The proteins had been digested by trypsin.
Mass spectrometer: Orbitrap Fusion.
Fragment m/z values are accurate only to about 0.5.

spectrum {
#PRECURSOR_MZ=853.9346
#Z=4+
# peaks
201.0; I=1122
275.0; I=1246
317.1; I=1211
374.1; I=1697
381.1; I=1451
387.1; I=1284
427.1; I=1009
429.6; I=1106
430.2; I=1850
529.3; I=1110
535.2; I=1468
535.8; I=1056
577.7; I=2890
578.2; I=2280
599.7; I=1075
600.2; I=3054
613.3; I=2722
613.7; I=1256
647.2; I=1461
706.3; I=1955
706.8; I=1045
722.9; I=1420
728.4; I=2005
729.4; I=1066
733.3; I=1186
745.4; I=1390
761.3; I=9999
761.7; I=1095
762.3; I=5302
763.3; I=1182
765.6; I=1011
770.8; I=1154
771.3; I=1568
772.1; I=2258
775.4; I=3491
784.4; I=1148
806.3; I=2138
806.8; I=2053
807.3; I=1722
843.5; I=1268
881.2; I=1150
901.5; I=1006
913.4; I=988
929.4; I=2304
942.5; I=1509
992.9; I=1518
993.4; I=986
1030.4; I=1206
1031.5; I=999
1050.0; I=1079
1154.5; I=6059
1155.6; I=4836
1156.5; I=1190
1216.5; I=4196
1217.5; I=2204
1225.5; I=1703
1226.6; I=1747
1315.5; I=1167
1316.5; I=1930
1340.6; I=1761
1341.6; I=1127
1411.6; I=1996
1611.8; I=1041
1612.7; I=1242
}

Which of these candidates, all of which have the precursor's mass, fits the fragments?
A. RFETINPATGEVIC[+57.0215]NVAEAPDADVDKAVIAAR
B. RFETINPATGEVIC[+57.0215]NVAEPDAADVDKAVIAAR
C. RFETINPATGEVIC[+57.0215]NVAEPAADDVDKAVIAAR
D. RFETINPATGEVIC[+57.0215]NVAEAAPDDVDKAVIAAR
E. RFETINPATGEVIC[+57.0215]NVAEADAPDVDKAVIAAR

Option E: RFETINPATGEVIC[+57.0215]NVAEADAPDVDKAVIAAR.

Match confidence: very strong, 99%
Ion assignments: 317.1 y3, 430.2 y4, 600.2 y6, 728.4 y7, 843.5 y8, 942.5 y9, 1154.5 y11, 577.7 y11²⁺, 1225.5 y12, 613.3 y12²⁺, 1340.6 y13, 1411.6 y14, 770.8 y15²⁺, 1611.8 y16, 806.3 y16²⁺, 913.4 y18²⁺, 1050.0 y20²⁺, 647.2 b5, 761.3 b6, 381.1 b6²⁺, 429.6 b7²⁺, 929.4 b8, 1030.4 b9, 1216.5 b11, 1315.5 b12, 901.5 b16²⁺, 529.3 y5 or y10²⁺, 733.3 a6 or y21³⁺, 729.4 y7 isotope, 1031.5 b9 isotope, 1155.6 y11 isotope, 1217.5 b11 isotope, 1341.6 y13 isotope, 1612.7 y16 isotope